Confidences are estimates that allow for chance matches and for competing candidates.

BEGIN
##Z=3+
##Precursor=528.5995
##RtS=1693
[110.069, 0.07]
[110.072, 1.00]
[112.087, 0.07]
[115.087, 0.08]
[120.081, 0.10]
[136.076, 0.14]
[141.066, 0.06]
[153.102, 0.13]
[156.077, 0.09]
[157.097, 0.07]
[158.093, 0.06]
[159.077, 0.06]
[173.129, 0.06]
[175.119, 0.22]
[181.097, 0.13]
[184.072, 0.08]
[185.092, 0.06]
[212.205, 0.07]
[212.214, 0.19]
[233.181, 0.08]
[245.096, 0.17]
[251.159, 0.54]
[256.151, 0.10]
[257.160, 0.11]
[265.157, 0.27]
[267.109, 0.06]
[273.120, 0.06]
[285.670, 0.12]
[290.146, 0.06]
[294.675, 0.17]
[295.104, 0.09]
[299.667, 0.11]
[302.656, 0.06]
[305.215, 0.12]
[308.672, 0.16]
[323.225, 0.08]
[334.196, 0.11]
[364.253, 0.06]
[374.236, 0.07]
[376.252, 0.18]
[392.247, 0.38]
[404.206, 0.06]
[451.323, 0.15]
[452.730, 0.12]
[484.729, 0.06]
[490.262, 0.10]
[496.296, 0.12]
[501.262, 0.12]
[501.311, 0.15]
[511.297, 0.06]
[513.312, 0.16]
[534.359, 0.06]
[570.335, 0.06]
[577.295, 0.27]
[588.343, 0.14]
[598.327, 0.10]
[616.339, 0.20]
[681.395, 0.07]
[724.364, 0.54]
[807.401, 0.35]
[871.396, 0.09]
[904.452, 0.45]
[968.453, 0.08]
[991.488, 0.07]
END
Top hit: (+304.21)-SHSPM(+15.99)FSTVRD
Reliability: high
Modified residues: a TMTpro tag on the N-terminus and oxidation on M5
Calculated monoisotopic mass: 1582.7734 Da
Error: +2.0 ppm
Matched intensity: 59%
Bonds covered: 8 of 10
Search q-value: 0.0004
Order not shown by the fragments: T8-V9, R10-D11
Ions assigned:
mz,ion
290.146,y2+
490.262,y4+
577.295,y5+
724.364,y6+
871.396,y7+
968.453,y8+
484.729,y8++
392.247,b1+
265.157,b2++
616.339,b3+
308.672,b3++
273.120,y2-NH3+
807.401,y7-CH4SO+
904.452,y8-CH4SO+
452.730,y8-CH4SO++
991.488,y9-CH4SO+
511.297,b2-H2O+
256.151,b2-H2O++
598.327,b3-H2O+
299.667,b3-H2O++
364.253,a1+
501.311,a2+
588.343,a3+
157.097,internal SP-CO
185.092,internal SP
245.096,internal PM(+15.99)
110.072,imm(H)
112.087,imm(R-NH3)
120.081,imm(F)
305.215,intact tag

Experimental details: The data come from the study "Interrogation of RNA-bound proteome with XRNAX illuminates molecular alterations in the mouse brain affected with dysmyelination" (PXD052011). This sample is of Mus musculus origin. The study used XRNAX RNA-protein interactome capture after UV crosslinking of mouse brain homogenates to profile RNA-bound proteins in dysmyelinated (shiverer) brain compared with wild type, alongside whole brain proteomics. Homogenization by cryo-pulverization or Dounce homogenization was also compared. Samples were TMT-multiplexed, so each run holds several conditions. The sample: material: whole brain. Digestion of the proteins employed trypsin. Spectra were acquired by HCD fragmentation; the instrument was Q Exactive HF-X.